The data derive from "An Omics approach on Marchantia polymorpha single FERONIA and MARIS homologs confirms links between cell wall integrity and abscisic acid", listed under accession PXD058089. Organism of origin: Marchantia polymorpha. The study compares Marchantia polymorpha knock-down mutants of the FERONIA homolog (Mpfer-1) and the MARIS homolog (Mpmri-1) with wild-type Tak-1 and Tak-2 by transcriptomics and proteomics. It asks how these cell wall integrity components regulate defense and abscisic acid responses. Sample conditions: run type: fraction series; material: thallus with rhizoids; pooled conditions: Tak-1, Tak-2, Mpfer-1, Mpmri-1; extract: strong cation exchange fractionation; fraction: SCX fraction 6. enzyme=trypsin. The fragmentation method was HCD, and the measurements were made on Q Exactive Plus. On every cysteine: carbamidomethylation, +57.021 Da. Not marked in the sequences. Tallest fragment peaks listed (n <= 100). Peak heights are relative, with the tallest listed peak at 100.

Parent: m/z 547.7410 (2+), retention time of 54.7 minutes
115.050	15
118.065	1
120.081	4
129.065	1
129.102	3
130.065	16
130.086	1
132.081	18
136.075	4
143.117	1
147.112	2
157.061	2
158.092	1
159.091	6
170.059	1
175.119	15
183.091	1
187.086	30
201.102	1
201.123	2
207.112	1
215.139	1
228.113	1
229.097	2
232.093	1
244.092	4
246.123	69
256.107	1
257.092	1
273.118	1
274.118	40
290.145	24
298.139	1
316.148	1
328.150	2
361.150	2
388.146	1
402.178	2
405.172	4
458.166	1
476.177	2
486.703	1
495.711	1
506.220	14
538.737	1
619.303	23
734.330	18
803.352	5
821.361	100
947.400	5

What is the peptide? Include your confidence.
SWSDLTDDR - 99%

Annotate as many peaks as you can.
y1+ 175.119, y2+ 290.145, y3+ 405.172, y4+ 506.220, y5+ 619.303, y6+ 734.330, y7+ 821.361, b2+ 274.118, b3+ 361.150, b4+ 476.177, y1-NH3+ 158.092, y2-NH3+ 273.118, y3-NH3+ 388.146, y7-H2O+ 803.352, y7-H2O++ 402.178, y8-NH3++ 495.711, b2-H2O+ 256.107, b4-H2O+ 458.166, a2+ 246.123, precursor-H2O++ 538.737, internal LT 215.139, internal SDL-H2O 298.139, internal SDL 316.148, immonium W 159.091

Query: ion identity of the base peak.
m/z 821.361 is identified as y7+, representing the last 7 residues (SDLTDDR), charge 1+.

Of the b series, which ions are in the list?
b2, b3 and b4.

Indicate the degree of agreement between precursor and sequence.
theoretical_mz=547.7411; error=-0.2 ppm.